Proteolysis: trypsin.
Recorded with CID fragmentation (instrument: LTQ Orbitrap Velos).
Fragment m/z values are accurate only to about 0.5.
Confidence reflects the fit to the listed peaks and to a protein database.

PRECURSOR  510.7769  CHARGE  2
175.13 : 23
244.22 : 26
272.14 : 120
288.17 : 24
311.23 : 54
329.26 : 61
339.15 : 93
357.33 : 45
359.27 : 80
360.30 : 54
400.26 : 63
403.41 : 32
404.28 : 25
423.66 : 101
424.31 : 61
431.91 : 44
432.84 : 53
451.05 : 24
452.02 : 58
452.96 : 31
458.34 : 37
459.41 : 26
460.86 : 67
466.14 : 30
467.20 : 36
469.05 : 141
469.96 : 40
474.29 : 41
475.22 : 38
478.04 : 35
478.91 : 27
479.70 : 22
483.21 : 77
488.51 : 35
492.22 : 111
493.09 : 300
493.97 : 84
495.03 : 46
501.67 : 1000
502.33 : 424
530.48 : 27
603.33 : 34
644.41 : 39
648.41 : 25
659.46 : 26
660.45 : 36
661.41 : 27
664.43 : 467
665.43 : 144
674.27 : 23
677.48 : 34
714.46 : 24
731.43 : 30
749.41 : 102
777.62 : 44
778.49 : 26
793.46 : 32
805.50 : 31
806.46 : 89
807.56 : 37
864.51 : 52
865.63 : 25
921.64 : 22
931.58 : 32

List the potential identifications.
VGSIYTQPR - 0.99

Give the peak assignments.
175.13 is y(1), 244.22 is b(3), 272.14 is y(2), 329.26 is a(4), 339.15 is b(4)-H2O, 357.33 is b(4), 400.26 is y(3), 483.21 is y(4)-H2O, 492.22 is a(5), 501.67 is prec-H2O++, 603.33 is b(6)-H2O, 664.43 is y(5), 665.43 is y(5) isotope, 731.43 is b(7)-H2O, 749.41 is b(7), 864.51 is y(7), 865.63 is y(7) isotope